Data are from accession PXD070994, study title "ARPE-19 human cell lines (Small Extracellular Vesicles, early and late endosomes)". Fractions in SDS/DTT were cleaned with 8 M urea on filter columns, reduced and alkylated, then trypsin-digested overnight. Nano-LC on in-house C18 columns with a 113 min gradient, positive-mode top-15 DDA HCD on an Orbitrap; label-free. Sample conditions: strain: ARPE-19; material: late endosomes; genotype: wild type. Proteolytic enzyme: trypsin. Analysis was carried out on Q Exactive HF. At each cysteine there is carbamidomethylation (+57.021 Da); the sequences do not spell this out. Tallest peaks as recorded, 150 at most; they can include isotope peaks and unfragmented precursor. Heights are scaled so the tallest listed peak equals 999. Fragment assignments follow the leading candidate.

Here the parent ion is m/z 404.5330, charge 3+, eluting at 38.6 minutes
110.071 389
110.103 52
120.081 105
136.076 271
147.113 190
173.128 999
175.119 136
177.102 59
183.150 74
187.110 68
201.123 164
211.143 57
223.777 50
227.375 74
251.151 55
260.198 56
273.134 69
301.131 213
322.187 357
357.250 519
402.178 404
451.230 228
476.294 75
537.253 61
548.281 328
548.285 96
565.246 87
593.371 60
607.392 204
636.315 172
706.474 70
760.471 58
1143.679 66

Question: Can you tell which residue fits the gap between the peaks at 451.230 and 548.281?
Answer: The match is proline (P): gap 97.051, residue mass 97.053.

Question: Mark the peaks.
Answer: 110.071 = Imm-H; 120.081 = Imm-F; 136.076 = Imm-Y; 175.119 = y(1)+; 322.187 = y(2)+; 402.178 = b(3)+; 451.230 = y(3)+; 548.281 = y(4)+; 565.246 = b(4)+

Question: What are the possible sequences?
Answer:
1. TYHYVPEFR 99%

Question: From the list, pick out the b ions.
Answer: b3 and b4.

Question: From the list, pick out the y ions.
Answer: y1, y2, y3 and y4.

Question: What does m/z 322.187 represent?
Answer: m/z 322.187 = y(2)+; the last 2 residues (FR), charge 1+.